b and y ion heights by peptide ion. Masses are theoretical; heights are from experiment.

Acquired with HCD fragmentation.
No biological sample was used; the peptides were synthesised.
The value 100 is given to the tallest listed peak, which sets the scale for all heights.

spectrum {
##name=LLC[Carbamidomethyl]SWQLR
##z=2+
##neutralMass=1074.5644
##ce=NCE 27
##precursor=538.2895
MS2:
175.119(5) = y1
227.175(25) = b2
288.203(5) = y2
387.206(8) = b3
416.262(7) = y3
425.205(32) = y6^2
481.747(10) = y7^2
602.341(13) = y4
689.373(37) = y5
849.404(100) = y6
962.488(8) = y7
}

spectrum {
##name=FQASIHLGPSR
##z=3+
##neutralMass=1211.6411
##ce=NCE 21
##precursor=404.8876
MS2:
276.134(17) = b2
333.688(12) = y6^2
342.677(4) = b6^2
347.171(2) = b3
359.204(3) = y3
390.230(4) = y7^2
399.219(18) = b7^2
416.225(19) = y4
433.746(9) = y8^2
469.264(100) = y9^2
529.309(14) = y5
533.294(15) = y10^2
666.368(4) = y6
684.346(1) = b6
}

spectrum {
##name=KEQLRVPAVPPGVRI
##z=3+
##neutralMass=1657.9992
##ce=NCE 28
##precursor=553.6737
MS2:
132.102(7) = y1
258.145(2) = b2
271.176(5) = y5^2
319.703(100) = y6^2
328.198(1) = b5^2
377.732(4) = b6^2
426.259(2) = b7^2
444.293(1) = y4
461.777(21) = b8^2
511.311(60) = b9^2
541.346(31) = y5
559.838(10) = b10^2
580.867(2) = y11^2
637.409(5) = y12^2
638.398(68) = y6
701.438(19) = y13^2
737.467(3) = y7
754.457(4) = b6
765.959(34) = y14^2
808.504(1) = y8
922.547(6) = b8
1021.615(24) = b9
}

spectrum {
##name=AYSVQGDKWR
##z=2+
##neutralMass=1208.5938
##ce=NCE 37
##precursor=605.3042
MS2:
175.119(32) = y1
235.108(58) = b2
322.140(40) = b3
361.198(19) = y2
395.204(10) = y6^2
444.738(11) = y7^2
488.254(16) = y8^2
489.293(76) = y3
569.786(6) = y9^2
604.320(10) = y4
661.342(84) = y5
789.400(100) = y6
888.469(39) = y7
975.501(91) = y8
1138.564(2) = y9
}

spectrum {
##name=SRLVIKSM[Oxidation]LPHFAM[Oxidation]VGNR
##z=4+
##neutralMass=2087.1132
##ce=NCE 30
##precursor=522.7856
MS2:
175.119(15) = y1
296.647(3) = y5^2
332.166(4) = y6^2
346.183(41) = y3
357.224(3) = b3
392.756(14) = b7^2
405.700(18) = y7^2
426.917(35) = b11^3
445.252(41) = y4
456.293(40) = b4
474.229(18) = y8^2
475.939(22) = b12^3
499.618(32) = b13^3
548.630(19) = b14^3
569.377(59) = b5
579.298(4) = y10^2
592.287(38) = y5
639.871(100) = b11^2
652.816(11) = y11^2
663.324(39) = y6
696.332(23) = y12^2
697.472(19) = b6
713.405(3) = b12^2
748.924(3) = b13^2
760.379(11) = y13^2
810.393(18) = y7
1044.504(3) = y9
}

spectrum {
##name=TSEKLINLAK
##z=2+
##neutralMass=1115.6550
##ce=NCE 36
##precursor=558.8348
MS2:
147.113(100) = y1
189.087(41) = b2
218.150(75) = y2
318.130(6) = b3
331.234(16) = y3
393.721(11) = b7^2
400.274(12) = y7^2
445.277(52) = y4
446.225(10) = b4
508.311(34) = y9^2
558.361(66) = y5
559.309(49) = b5
671.445(87) = y6
786.436(48) = b7
799.540(45) = y7
899.520(11) = b8
928.583(26) = y8
1015.615(10) = y9
}

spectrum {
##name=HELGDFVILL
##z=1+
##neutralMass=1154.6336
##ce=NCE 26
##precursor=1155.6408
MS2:
267.109(7) = b2
380.193(7) = b3
437.214(3) = b4
552.241(18) = b5
699.310(25) = b6
798.378(77) = b7
889.539(5) = y8
911.462(100) = b8
1024.546(89) = b9
}

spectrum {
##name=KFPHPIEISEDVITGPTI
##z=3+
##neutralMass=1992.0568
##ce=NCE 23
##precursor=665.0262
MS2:
132.102(45) = y1
233.150(21) = y2
330.202(45) = y3
387.224(34) = y4
481.777(10) = b8^2
488.271(52) = y5
510.282(10) = b4
525.293(10) = b9^2
647.327(31) = b11^2
696.862(97) = b12^2
753.404(100) = b13^2
803.927(76) = b14^2
832.438(66) = b15^2
931.488(69) = b17^2
}

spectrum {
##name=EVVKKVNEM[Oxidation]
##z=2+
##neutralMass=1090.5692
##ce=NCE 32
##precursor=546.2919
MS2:
166.053(100) = y1
229.118(19) = b2
295.096(4) = y2
382.702(3) = y6^2
409.139(3) = y3
432.236(16) = y7^2
481.771(4) = y8^2
636.302(18) = y5
683.445(4) = b6
764.397(23) = y6
863.466(27) = y7
926.531(6) = b8
}

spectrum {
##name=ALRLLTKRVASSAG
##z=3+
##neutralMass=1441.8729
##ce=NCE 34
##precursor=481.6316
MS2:
147.076(37) = y2
185.128(3) = b2
234.108(2) = y3
284.202(2) = b5^2
341.230(8) = b3
454.314(6) = b4
476.824(11) = b8^2
526.359(5) = b9^2
561.877(19) = b10^2
567.398(10) = b5
605.393(24) = b11^2
647.347(2) = y7
648.909(100) = b12^2
668.445(3) = b6
684.428(26) = b13^2
}

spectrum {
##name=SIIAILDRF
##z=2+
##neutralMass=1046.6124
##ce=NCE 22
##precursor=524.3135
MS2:
166.086(8) = y1
201.123(77) = b2
314.207(51) = b3
322.187(4) = y2
332.195(4) = y5^2
385.245(51) = b4
424.255(64) = y7^2
437.214(30) = y3
441.774(6) = b8^2
480.797(1) = y8^2
498.329(19) = b5
550.298(73) = y4
611.413(4) = b6
663.382(69) = y5
734.420(100) = y6
847.504(79) = y7
882.541(8) = b8
}

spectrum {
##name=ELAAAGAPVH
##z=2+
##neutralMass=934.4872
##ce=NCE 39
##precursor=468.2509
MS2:
156.077(100) = y1
243.134(21) = b2
255.145(9) = y2
314.171(8) = b3
352.198(60) = y3
423.235(6) = y4
480.257(14) = y5
551.294(11) = y6
622.331(4) = y7
693.368(4) = y8
}